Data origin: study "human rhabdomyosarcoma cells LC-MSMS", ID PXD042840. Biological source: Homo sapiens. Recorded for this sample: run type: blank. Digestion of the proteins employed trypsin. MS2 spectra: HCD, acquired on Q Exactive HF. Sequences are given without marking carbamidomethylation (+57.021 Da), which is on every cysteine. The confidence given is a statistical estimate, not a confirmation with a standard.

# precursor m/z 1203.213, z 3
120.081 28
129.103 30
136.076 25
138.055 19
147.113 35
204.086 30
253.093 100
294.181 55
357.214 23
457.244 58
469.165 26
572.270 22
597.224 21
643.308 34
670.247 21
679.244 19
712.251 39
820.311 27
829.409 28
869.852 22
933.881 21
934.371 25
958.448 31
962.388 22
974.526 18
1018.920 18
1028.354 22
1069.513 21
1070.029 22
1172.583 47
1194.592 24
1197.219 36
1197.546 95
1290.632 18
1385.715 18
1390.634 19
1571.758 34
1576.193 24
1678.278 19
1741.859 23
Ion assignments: none
Best candidate: unassigned